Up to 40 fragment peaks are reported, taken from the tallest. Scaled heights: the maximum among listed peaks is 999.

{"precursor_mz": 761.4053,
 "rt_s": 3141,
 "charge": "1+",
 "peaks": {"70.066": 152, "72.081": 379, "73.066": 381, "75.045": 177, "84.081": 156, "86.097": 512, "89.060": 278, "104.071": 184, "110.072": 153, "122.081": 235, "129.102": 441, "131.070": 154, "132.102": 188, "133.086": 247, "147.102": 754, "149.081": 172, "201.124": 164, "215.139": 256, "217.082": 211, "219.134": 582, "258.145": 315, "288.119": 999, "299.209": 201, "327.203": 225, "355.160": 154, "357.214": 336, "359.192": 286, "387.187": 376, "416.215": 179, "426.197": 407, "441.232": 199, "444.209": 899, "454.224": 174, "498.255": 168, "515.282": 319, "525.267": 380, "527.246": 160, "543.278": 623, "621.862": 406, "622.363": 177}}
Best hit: TDAVGVTV, 99%
Chemical formula: C32H56N8O13; Monoisotopic mass: 760.3967 Da; Precursor error: +1.8 ppm; Cleavages seen: 5 of 7; Protein: Histone chaperone ASF1B (ASF1B, Q9NVP2); Species: Homo sapiens; Observed mass: 760.398 Da; Residues the ladder does not order: T1-D2, T7-V8
Peaks accounted for: 72.081 -> immonium V; 201.124 -> y2-H2O; 217.082 -> b2; 219.134 -> y2; 258.145 -> GVT internal; 288.119 -> b3; 327.203 -> AVGV internal; 357.214 -> y4-H2O; 359.192 -> a4; 387.187 -> b4; 416.215 -> a5; 426.197 -> b5-H2O; 444.209 -> b5; 515.282 -> a6; 525.267 -> b6-H2O; 543.278 -> b6

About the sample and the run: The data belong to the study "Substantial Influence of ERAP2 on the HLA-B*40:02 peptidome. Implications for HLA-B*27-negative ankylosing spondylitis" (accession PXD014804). Sample source (organism): Homo sapiens. The sample: strain: HMy2.C1R transfected with HLA-B*40:02; material: B lymphoblastoid cells; extract: HLA class I-bound peptides (W6/32 immunoaffinity, acid elution). The workflow contained no protease digestion step. Which instrument and fragmentation? Q Exactive and HCD.